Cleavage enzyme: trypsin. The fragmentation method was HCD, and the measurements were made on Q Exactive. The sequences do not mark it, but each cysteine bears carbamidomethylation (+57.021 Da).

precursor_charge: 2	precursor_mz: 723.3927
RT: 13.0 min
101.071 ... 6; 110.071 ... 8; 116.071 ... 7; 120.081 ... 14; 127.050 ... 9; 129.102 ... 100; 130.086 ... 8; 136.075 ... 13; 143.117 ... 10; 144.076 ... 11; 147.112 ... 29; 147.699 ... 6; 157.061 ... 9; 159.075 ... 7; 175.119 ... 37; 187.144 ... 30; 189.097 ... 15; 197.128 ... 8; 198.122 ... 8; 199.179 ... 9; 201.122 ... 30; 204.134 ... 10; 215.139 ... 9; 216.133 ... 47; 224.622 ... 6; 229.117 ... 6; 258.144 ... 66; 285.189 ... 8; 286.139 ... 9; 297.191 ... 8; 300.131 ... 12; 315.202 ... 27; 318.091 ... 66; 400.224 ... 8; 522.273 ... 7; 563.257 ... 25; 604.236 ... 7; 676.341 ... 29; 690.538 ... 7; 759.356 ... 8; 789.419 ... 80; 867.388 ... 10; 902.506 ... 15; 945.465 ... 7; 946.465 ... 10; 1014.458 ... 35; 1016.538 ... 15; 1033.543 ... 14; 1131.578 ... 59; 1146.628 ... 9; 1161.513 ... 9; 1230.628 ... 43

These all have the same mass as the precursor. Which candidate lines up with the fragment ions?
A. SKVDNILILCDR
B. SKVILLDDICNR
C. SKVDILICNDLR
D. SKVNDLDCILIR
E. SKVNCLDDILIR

(A)
How many b and y ions does each candidate match? 10 for A, 5 for B, 7 for C, 7 for D and 5 for E.

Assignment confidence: confident
Ion assignments: 175.119 (y1) | 198.122 (b2-H2O) | 216.133 (b2) | 297.191 (b3-H2O) | 315.202 (b3) | 563.257 (y4) | 676.341 (y5) | 789.419 (y6) | 902.506 (y7) | 1016.538 (y8) | 1131.578 (y9) | 1230.628 (y10)